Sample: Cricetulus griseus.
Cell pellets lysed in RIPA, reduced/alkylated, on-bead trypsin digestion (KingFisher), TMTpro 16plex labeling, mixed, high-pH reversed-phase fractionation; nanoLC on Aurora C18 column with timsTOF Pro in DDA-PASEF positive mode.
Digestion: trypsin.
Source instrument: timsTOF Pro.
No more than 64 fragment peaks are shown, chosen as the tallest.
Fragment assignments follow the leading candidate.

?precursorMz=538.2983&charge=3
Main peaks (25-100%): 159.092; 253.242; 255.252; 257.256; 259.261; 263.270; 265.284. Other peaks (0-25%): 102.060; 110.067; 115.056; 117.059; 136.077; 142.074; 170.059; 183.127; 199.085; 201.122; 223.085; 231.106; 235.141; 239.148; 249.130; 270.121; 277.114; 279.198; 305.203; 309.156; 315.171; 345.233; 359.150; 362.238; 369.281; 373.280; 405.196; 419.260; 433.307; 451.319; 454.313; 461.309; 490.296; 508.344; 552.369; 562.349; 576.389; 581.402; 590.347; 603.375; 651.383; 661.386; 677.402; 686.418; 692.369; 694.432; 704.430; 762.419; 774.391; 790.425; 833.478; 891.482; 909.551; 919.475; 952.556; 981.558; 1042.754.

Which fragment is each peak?
  159.09 Imm-W
  362.24 b1
  433.31 a2
  451.32 y1
  461.31 b2
  508.34 y2
  562.35 a3
  590.35 b3
  661.39 b4
  677.40 y3-NH3
  694.43 y3
  790.43 b5
  891.48 a6
  919.48 b6

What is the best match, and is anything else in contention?
[+304.2071]-GVEAEEWGK[+304.2071]
Assignment confidence: 99%
Runners-up: -

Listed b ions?
b1, b2, b3, b4, b5 and b6.

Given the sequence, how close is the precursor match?
Theoretical m/z 538.2991; mass error -1.4 ppm.